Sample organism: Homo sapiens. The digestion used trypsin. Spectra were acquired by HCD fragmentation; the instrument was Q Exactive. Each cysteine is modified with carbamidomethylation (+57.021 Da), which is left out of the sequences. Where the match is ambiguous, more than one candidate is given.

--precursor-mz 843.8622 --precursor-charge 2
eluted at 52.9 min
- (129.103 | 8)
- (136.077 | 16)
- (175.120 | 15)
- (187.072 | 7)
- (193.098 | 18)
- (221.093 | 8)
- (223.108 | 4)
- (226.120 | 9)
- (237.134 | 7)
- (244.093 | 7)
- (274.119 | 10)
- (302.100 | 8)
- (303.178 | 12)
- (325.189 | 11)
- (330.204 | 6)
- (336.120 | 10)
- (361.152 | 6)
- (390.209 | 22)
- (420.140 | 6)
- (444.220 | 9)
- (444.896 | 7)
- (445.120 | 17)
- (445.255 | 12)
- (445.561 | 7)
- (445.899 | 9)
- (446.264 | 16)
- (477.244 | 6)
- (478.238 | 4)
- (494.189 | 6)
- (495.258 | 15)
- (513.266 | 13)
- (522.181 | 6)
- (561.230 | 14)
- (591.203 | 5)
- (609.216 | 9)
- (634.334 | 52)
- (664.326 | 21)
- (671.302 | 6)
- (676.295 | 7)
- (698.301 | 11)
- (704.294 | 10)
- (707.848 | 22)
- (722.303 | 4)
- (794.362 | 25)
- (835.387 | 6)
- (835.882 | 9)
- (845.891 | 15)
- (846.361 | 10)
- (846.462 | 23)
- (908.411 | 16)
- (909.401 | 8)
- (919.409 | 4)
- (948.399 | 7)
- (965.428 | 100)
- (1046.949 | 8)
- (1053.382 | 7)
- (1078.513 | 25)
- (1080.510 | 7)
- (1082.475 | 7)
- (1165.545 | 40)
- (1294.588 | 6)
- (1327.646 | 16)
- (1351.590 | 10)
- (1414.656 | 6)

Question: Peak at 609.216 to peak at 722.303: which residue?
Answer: Difference 113.087, in line with leucine or isoleucine (L/I) (residue mass 113.084).

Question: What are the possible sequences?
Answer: GYDGESIGNCPFSQR (prob. 99%)

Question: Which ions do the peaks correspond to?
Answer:
965.43: y8
634.33: y5
1165.55: y10
794.36: y6
1078.51: y9
390.21: y3
193.10: a2
136.08: Imm-Y
908.41: y7
175.12: y1
303.18: y2
336.12: b3
704.29: b7-H2O
609.22: b6
302.10: internal DGE
221.09: b2
948.40: y8-NH3
187.07: internal GE
522.18: b5
494.19: a5
1294.59: y11
591.20: b6-H2O
722.30: b7

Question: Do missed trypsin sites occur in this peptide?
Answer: Missed cleavages: none.

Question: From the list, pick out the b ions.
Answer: b2, b3, b5, b6 and b7.

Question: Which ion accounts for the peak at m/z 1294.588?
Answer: m/z 1294.588 represents y11, namely the last 11 residues (ESIGNCPFSQR), charge 1+.

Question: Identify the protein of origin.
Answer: Chloride intracellular channel protein 6 (CLIC6, Q96NY7), residues 478 to 492.